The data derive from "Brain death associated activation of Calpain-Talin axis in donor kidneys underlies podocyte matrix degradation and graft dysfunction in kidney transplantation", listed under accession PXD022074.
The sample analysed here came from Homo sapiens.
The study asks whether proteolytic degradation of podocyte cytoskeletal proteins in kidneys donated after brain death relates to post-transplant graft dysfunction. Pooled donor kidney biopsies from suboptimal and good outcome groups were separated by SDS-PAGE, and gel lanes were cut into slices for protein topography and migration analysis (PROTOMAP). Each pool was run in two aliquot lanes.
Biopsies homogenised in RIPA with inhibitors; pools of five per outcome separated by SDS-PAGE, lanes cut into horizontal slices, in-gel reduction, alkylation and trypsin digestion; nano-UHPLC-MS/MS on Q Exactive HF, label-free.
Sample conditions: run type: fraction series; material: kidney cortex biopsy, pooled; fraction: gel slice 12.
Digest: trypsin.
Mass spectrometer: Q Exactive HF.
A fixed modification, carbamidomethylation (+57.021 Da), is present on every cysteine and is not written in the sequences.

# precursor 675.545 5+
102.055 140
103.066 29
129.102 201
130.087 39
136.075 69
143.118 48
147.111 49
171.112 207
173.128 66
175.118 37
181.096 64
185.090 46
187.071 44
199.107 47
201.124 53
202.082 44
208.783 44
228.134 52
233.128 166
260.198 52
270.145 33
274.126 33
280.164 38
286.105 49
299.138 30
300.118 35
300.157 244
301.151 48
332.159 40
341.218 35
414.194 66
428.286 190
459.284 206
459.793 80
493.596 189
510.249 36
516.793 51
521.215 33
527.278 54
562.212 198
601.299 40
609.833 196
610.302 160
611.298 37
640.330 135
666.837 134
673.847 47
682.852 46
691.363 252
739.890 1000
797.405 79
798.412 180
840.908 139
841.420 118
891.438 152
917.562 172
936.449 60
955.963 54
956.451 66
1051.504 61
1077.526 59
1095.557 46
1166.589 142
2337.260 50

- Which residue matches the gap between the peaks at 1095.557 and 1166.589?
  Here the gap is 71.032, a match for alanine (A) with its residue mass of 71.037.

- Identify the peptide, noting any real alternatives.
  IGELNPEDKVAPTVETSDPYADDPVRHPALK
Match probability: 0.99
Close rivals: none found

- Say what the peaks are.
  102.055 -> Imm-E; 129.102 -> y1-H2O; 130.087 -> y1-NH3; 136.075 -> Imm-Y; 143.118 -> a2; 147.111 -> y1; 171.112 -> b2; 173.128 -> int TV-CO; 181.096 -> int PT-H2O; 187.071 -> int GE; 199.107 -> int PT; 201.124 -> int TV; 228.134 -> int LN; 260.198 -> y2; 270.145 -> int APT; 300.118 -> int SDP; 300.157 -> b3; 332.159 -> int PYA; 414.194 -> int GELN; 428.286 -> y4; 459.284 -> y8++; 493.596 -> y13+++; 510.249 -> b5-NH3; 516.793 -> y9++; 527.278 -> b5; 562.212 -> int PYADD; 609.833 -> y11++; 640.330 -> int PEDKVA; 673.847 -> b13-H2O++; 682.852 -> b13++; 691.363 -> y12++; 739.890 -> y13++; 797.405 -> y14++; 840.908 -> y15++; 891.438 -> y16++; 917.562 -> y8; 955.963 -> y17++; 1095.557 -> b10; 1166.589 -> b11

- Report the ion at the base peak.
  m/z 739.890 corresponds to y13++, i.e. the last 13 residues (PYADDPVRHPALK), charge 2+.

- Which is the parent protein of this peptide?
  Sulfite oxidase, mitochondrial (SUOX, P51687), residues 157 to 187.